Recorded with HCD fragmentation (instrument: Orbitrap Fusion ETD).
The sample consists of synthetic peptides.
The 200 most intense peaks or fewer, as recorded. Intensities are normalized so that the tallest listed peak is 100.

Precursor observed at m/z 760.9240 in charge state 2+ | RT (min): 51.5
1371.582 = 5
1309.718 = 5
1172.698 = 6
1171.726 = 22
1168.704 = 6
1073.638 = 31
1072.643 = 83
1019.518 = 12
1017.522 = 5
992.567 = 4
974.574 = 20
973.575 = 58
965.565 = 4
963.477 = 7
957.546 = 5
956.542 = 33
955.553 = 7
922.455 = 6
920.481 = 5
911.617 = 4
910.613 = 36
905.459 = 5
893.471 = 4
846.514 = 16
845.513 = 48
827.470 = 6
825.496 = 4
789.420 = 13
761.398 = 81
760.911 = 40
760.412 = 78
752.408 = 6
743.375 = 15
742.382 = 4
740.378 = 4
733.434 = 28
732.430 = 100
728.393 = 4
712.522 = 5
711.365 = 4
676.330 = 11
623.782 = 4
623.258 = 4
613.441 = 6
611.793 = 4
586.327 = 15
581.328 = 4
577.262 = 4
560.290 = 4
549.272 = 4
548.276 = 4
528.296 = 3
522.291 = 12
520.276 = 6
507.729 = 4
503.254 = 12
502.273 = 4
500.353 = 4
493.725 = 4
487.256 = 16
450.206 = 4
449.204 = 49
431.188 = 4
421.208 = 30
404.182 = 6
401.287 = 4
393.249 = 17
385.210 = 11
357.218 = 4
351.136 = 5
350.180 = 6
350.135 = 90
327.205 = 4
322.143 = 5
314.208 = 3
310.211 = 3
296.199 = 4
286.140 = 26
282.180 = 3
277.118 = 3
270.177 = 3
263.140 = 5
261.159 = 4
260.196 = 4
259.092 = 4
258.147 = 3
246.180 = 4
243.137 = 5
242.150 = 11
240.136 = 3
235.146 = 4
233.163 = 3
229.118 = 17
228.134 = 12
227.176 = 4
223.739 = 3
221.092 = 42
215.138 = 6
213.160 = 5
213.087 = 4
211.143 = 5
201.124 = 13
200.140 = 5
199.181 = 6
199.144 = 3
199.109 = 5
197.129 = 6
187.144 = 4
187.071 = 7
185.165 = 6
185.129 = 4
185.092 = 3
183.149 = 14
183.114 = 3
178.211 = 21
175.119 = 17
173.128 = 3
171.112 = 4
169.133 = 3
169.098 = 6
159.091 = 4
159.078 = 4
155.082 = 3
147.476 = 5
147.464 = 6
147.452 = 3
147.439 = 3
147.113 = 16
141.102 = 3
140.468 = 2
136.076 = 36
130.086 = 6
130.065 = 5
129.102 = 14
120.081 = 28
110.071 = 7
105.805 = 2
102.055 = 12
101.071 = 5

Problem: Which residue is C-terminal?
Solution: That is lysine (K).

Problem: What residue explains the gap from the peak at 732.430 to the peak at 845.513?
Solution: A difference of 113.083 is observed; it matches leucine or isoleucine (L/I), residue mass 113.084.

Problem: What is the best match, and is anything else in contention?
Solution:
#1 YGEVVQLPLEFVK: firm

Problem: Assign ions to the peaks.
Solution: y1 (147.113), y2 (246.180), y3 (393.249), y4 (522.291), y6 (732.430), y7 (845.513), y8 (973.575), y9 (1072.643), b2 (221.092), b3 (350.135), b4 (449.204), b5 (548.276), b6 (676.330), b7 (789.420), y1-H2O (129.102), y1-NH3 (130.086), y8-H2O (955.553), y8-NH3 (956.542), b4-H2O (431.188), a3 (322.143), a4 (421.208), a5 (520.276), precursor-NH3^2 (752.408), internal GE-CO (159.078), internal LP-CO (183.149), internal GE (187.071), internal VV (199.144), internal VQ-CO (200.140), internal EV-CO (201.124), internal LP (211.143), internal LE-CO (215.138), internal VQ (228.134), internal EV (229.118), internal QL (242.150), internal LE (243.137), internal EF (277.118), internal GEV (286.140), internal VVQ (327.205), internal GEVV (385.210), internal PLEF (487.256), internal PLEFV (586.327), imm Q (101.071), imm E (102.055), imm F (120.081), imm Y (136.076), b3 iso1 (351.136), b4 iso1 (450.206), y6 iso1 (733.434), y7 iso1 (846.514), y8-NH3 iso1 (957.546), y8 iso1 (974.574), y9 iso1 (1073.638)

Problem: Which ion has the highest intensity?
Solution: The peak at m/z 732.430 belongs to y6, i.e. the last 6 residues (PLEFVK), charge 1+.

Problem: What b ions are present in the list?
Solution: b2, b3, b4, b5, b6 and b7.

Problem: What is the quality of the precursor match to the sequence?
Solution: Calc. m/z 760.9216, error +3.2 ppm.